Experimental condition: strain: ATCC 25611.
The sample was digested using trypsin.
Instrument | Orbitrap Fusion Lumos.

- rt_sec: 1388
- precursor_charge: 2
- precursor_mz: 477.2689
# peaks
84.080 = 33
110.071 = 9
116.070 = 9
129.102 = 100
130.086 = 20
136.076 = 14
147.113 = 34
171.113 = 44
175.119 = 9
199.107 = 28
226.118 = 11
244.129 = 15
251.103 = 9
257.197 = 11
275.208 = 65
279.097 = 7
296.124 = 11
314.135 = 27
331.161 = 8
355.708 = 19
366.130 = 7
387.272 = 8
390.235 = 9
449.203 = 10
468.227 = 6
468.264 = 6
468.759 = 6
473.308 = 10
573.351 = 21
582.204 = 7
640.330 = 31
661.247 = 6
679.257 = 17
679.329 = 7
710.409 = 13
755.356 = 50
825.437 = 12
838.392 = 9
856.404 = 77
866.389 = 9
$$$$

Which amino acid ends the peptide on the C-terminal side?
R, arginine.

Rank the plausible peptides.
KDHWVIR
ID confidence: confident

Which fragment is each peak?
175.119	y1
387.272	y3
573.351	y4
710.409	y5
355.708	y5++
825.437	y6
244.129	b2
226.118	b2-H2O
468.264	parent-H2O++
468.759	parent-NH3++
84.080	immonium K-NH3
110.071	immonium H